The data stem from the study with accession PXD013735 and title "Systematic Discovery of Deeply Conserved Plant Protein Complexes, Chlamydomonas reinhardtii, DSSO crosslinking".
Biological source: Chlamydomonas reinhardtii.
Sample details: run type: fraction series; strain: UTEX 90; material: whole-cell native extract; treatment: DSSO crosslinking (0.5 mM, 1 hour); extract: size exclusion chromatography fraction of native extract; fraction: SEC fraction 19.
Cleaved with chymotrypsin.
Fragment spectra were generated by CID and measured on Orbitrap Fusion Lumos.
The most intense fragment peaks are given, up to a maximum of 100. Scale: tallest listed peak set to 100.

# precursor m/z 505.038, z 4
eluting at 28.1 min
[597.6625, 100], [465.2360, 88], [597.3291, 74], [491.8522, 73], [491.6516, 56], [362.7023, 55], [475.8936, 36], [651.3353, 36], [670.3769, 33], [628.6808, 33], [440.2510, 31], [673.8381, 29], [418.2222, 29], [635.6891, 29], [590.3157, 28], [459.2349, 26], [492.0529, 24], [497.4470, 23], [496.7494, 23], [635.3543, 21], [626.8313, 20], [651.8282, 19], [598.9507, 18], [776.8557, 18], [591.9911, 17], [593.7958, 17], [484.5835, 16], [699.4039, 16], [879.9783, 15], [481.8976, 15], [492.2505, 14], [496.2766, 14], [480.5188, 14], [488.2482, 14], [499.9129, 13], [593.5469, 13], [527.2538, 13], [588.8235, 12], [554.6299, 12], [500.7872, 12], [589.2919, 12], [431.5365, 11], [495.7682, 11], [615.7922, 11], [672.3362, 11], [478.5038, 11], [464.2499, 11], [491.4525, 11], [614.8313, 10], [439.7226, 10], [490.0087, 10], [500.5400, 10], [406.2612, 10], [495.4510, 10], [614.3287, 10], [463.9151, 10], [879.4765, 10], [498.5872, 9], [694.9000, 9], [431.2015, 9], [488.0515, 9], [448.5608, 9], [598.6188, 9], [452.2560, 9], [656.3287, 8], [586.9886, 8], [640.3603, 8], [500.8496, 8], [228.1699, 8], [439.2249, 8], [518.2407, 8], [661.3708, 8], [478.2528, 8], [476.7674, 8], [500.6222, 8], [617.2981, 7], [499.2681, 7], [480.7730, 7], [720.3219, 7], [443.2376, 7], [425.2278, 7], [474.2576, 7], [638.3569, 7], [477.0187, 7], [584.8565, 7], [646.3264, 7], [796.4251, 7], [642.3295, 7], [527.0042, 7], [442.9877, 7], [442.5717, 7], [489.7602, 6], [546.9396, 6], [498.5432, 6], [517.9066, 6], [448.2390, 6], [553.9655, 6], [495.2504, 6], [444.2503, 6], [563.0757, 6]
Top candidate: VKKVEDAAKAKTEEVMKL [likely, 70%]; alternatively another sequence or form [long shot, 30%]
Measured neutral mass: 2016.123 Da
Peaks accounted for: b2 = 228.1699, y12(3+) = 440.2510, precursor-H2O(4+) = 500.5400, precursor-NH3(4+) = 500.7872, y15(3+) = 554.6299, b11(2+) = 584.8565, y16(3+) = 597.3291, y16(3+) 13C = 597.6625, b6 = 699.4039, b16(2+) = 879.4765, b16(2+) 13C = 879.9783